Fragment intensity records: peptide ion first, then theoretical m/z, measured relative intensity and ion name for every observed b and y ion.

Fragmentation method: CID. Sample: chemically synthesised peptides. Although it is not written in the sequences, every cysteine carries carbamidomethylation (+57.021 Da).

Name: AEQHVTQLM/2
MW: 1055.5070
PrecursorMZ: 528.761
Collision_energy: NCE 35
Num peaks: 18
150.058 3 y1
201.087 3 b2
263.142 23 y2
329.146 2 b3
391.201 6 y3
397.693 8 b7^2
428.721 4 y7^2
454.235 100 b8^2
466.204 5 b4
492.249 8 y4
493.242 3 y8^2
565.273 13 b5
591.317 2 y5
666.321 12 b6
728.376 2 y6
794.379 44 b7
856.435 3 y7
907.463 49 b8

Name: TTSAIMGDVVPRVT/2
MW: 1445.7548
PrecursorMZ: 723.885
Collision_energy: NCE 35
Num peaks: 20
361.172 1 b4
375.235 2 y3
472.288 100 y4
474.256 5 b5
571.356 21 y5
605.296 5 b6
614.821 4 b12^2
622.837 2 y12^2
662.318 2 b7
664.356 19 b13^2
670.425 5 y6
777.345 4 b8
785.452 6 y7
842.473 24 y8
876.413 14 b9
973.514 19 y9
975.482 53 b10
1072.534 2 b11
1086.598 3 y10
1244.667 1 y12

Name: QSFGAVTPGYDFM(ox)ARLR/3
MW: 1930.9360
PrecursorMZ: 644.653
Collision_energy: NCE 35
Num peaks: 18
216.098 2 b2
363.166 3 b3
405.226 13 y6^2
462.740 1 y7^2
491.225 3 b5
572.782 34 y9^2
590.293 2 b6
621.308 58 y10^2
662.377 1 y5
671.832 70 y11^2
691.341 2 b7
721.366 100 y12^2
756.885 9 y13^2
785.396 40 y14^2
809.445 2 y6
845.415 8 b9
858.930 62 y15^2
902.446 3 y16^2

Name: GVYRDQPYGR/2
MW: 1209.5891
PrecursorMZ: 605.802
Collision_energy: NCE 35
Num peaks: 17
175.119 2 y1
232.140 2 y2
395.204 3 y3
408.704 1 b7^2
446.225 9 y7^2
476.262 9 b4
490.235 2 b8^2
492.257 20 y4
527.757 4 y8^2
577.291 2 y9^2
591.289 100 b5
620.315 53 y5
719.347 17 b6
735.342 13 y6
979.463 6 b8
1036.485 10 b9
1054.506 4 y8

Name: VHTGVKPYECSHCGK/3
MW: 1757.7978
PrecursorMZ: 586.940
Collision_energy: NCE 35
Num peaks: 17
237.135 23 b2
338.182 3 b3
364.165 4 y3
494.272 2 b5
501.224 1 y4
569.226 9 y9^2
622.367 1 b6
633.274 4 y10^2
682.808 3 y11^2
698.327 3 b12^2
711.319 30 y12^2
748.286 4 y6
761.842 100 y13^2
778.343 1 b13^2
806.853 4 b14^2
877.329 1 y7
1137.445 5 y9

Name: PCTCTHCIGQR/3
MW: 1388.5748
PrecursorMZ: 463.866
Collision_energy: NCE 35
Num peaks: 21
175.119 3 y1
258.091 14 b2
303.178 1 y2
317.160 4 y5^2
359.138 3 b3
360.199 26 y3
379.141 14 b6^2
385.690 12 y6^2
436.214 5 y7^2
473.283 26 y4
516.229 14 y8^2
519.169 1 b4
544.210 2 b9^2
566.753 100 y9^2
608.239 3 b10^2
620.217 3 b5
633.314 44 y5
646.768 88 y10^2
757.276 6 b6
770.373 5 y6
871.420 4 y7

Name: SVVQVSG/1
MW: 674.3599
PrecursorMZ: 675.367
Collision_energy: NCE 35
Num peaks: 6
286.176 4 b3
390.198 7 y4
414.235 15 b4
489.267 11 y5
513.303 100 b5
600.335 59 b6

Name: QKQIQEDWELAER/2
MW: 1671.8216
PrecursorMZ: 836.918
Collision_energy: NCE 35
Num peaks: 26
257.161 3 b2
304.162 7 y2
375.199 23 y3
385.219 12 b3
435.719 3 b7^2
488.283 36 y4
498.303 6 b4
588.270 3 y9^2
593.280 3 b9^2
617.325 26 y5
626.362 4 b5
708.841 4 y11^2
755.405 5 b6
772.889 9 y12^2
803.405 100 y6
870.432 19 b7
918.432 49 y7
1047.474 67 y8
1056.511 4 b8
1175.533 85 y9
1185.553 7 b9
1288.617 54 y10
1298.638 6 b10
1369.675 3 b11
1416.675 53 y11
1498.717 7 b12

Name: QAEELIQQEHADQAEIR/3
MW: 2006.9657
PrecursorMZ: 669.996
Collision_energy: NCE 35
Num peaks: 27
200.103 1 b2
288.203 42 y2
329.146 3 b3
417.246 4 y3
458.188 2 b4
488.283 7 y4
598.786 20 y10^2
603.791 2 b10^2
616.341 21 y5
639.310 4 b11^2
684.356 3 b6
696.823 2 b12^2
719.358 94 y12^2
731.368 20 y6
775.900 48 y13^2
796.371 2 b14^2
802.405 25 y7
812.415 2 b7
840.421 25 y14^2
860.892 3 b15^2
904.942 100 y15^2
917.434 2 b16^2
939.464 15 y8
940.473 17 b8
1068.507 5 y9
1069.516 4 b9
1196.565 2 y10

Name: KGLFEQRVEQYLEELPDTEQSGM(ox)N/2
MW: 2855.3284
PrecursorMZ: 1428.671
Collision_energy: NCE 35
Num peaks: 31
552.208 4 y5
575.319 4 b5
681.251 1 y6
782.299 8 y7
859.478 5 b7
897.325 1 y8
931.986 12 b15^2
958.547 6 b8
994.378 62 y9
1038.026 2 b17^2
1087.589 22 b9
1088.550 12 b18^2
1107.462 22 y10
1153.071 3 b19^2
1215.648 14 b10
1217.100 13 b20^2
1236.505 5 y11
1260.616 11 b21^2
1289.127 4 b22^2
1362.645 15 b23^2
1364.624 5 y23^2
1365.547 8 y12
1378.711 18 b11
1478.631 3 y13
1491.795 22 b12
1620.838 26 b13
1641.695 2 y14
1749.881 45 b14
1769.753 2 y15
1862.965 100 b15
1960.017 2 b16

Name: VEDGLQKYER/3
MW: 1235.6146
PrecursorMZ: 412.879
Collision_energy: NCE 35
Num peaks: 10
175.119 2 y1
229.118 17 b2
298.164 2 y4^2
304.162 1 y2
344.145 1 b3
401.167 7 b4
447.246 16 y7^2
467.225 3 y3
504.759 100 y8^2
569.280 52 y9^2

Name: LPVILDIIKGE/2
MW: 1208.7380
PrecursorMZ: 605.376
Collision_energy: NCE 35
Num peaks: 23
205.082 8 y2
211.144 10 b2
310.213 40 b3
333.177 37 y3
394.232 2 y7^2
423.297 41 b4
446.261 27 y4
500.308 4 y9^2
503.339 2 b9^2
531.850 12 b10^2
536.381 28 b5
548.834 100 y10^2
559.345 26 y5
651.408 28 b6
674.372 78 y6
764.492 42 b7
787.456 99 y7
877.576 57 b8
900.540 70 y8
999.608 35 y9
1005.671 20 b9
1062.692 5 b10
1096.661 9 y10

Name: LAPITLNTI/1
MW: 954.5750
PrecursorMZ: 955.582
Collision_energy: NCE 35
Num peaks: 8
395.265 2 b4
496.313 7 b5
561.324 10 y5
609.397 21 b6
723.440 15 b7
771.461 100 y7
824.488 20 b8
842.498 2 y8

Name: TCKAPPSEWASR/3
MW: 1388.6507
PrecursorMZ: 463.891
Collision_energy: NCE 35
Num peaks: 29
175.119 6 y1
195.594 1 b3^2
260.137 18 y4^2
262.151 51 y2
279.639 12 b5^2
324.659 9 y5^2
328.165 17 b6^2
333.188 68 y3
368.175 1 y6^2
371.681 22 b7^2
390.181 14 b3
416.701 17 y7^2
436.203 59 b8^2
461.218 1 b4
500.746 16 y9^2
519.267 100 y4
529.242 30 b9^2
558.270 29 b5
564.793 53 y10^2
608.277 7 b11^2
644.809 32 y11^2
648.310 28 y5
655.323 2 b6
735.342 22 y6
742.355 9 b7
832.395 10 y7
871.398 18 b8
929.448 3 y8
1000.485 1 y9